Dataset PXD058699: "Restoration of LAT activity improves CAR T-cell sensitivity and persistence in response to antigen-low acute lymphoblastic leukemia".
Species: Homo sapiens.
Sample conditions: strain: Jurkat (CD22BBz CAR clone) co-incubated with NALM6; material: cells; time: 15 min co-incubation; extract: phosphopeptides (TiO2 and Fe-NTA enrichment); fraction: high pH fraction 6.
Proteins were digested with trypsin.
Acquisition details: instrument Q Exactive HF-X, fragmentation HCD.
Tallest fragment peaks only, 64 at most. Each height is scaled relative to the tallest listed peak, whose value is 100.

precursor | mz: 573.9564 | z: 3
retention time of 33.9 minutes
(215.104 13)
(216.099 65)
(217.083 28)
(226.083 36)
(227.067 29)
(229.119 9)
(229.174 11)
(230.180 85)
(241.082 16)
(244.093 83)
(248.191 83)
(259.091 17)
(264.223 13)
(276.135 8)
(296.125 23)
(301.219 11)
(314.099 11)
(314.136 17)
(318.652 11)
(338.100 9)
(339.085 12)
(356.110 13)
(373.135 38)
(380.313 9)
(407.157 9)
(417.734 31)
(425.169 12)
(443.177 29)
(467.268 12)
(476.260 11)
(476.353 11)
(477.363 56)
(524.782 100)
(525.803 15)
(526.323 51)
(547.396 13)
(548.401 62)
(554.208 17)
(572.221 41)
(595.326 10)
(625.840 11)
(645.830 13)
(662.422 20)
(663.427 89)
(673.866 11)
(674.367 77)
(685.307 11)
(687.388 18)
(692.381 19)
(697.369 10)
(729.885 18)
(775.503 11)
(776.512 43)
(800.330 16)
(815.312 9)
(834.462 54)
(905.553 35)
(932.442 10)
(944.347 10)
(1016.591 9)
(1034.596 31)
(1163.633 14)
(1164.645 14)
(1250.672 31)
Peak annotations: 248.19 [y2]; 380.31 [y3]; 477.36 [y4]; 548.40 [y5]; 663.43 [y6]; 776.51 [y7]; 905.55 [y8]; 1034.60 [y9]; 1163.63 [y10]; 1250.67 [y11]; 625.84 [y11 2+]; 674.37 [y12 2+]; 244.09 [b2]; 373.14 [b3]; 815.31 [b7]; 944.35 [b8]; 230.18 [y2-H2O]; 1016.59 [y9-H2O]; 729.89 [y13-H2O 2+]; 226.08 [b2-H2O]; 227.07 [b2-NH3]; 356.11 [b3-NH3]; 216.10 [a2]; 217.08 [internal SE]; 229.12 [internal ID]; 241.08 [internal EE-H2O]; 259.09 [internal EE]; 296.13 [internal EPS-H2O]; 301.22 [internal APK(+4.03)]; 314.14 [internal EPS]; 443.18 [internal EEPS]; 572.22 [internal PSEEE]; 685.31 [internal PSEEEI]; 1164.65 [y10 iso1]
Top candidate: NEEPSEEEIDAPK(+4.03)PK(+4.03)
ID confidence: 0.99
Mods: a SILAC label on K13 and a SILAC label on K15
Chemical formula: C72H106[2H]8N18O30
Calculated mass: 1718.8450 Da
Precursor mass error: +1.4 ppm
Bond coverage: 12 of 14
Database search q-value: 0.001
Protein: Nucleolar RNA helicase 2 (DDX21, Q9NR30)
Protein positions: 117-131
Taxon: Homo sapiens
Observed mass: 1718.847 Da
Residues whose order the peaks leave open: N1-E2, P14-K15